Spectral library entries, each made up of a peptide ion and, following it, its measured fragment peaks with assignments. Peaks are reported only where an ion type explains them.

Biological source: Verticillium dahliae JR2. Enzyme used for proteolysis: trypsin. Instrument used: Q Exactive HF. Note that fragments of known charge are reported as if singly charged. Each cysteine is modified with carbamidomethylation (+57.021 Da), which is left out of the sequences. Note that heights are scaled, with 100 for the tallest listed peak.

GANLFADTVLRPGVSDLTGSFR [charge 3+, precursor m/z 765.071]
175.119 5 y1
243.109 46 b3
328.199 13 a4
356.193 12 b4
375.205 3 int. NLF
568.299 2 y11++
680.377 17 y6
702.887 5 y13++
1026.055 9 y19++
1135.577 33 y11
1503.823 4 y14
1604.873 39 y15
1719.907 25 y16
1772.909 4 y17-H2O
1790.946 70 y17
1938.009 100 y18
ID confidence: high

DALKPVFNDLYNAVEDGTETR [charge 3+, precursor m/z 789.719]
171.114 5 int. AV
175.118 5 y1
187.072 19 b2
201.124 12 int. DL-CO
229.117 7 int. DL
242.186 8 int. LK
276.167 11 y2
278.114 10 int. YN
563.279 57 y5
573.268 10 int. PVFND
678.305 29 y6
731.368 8 b13++
771.435 7 b7
807.350 100 y7
906.422 79 y8
977.452 36 y9
1000.508 74 b9
1091.491 39 y10
1113.584 32 b10
1237.551 7 y11-NH3
1254.558 8 y11
ID confidence: high

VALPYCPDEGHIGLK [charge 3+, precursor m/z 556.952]
129.103 29 y1-H2O
130.087 14 y1-NH3
133.043 13 imm. C(cam)
136.076 34 imm. Y
143.118 38 a2
147.114 16 y1
171.113 57 b2
284.194 4 b3
317.217 14 y3
421.154 40 int. PYC
430.299 12 y4
536.212 13 int. PDEGH
563.275 5 y10++
624.382 9 y6
649.295 19 int. PDEGHI
753.425 18 y7
868.447 12 y8
965.507 100 y9
1125.535 25 y10
1288.591 9 y11
1385.657 14 y12
ID confidence: high

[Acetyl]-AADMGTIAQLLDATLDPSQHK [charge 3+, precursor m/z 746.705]
159.076 10 int. GT
185.093 25 b2
187.072 19 int. AD
200.103 14 int. AQ
284.172 11 y2
290.118 3 int. MGT
300.120 46 b3
313.186 15 int. IAQ
343.197 6 int. GTIA
395.211 3 y3-NH3
412.229 2 y3
431.160 5 b4
450.209 3 int. PSQH
488.180 3 b5
571.221 4 b6-H2O
578.299 9 y5-H2O
596.315 100 y5
711.345 16 y6
824.425 15 y7
883.403 3 b9-H2O
925.472 21 y8
996.507 23 y9
1093.514 4 y10-H2O
1111.535 47 y10
1224.620 40 y11
1337.711 19 y12
1536.811 4 y14
ID confidence: high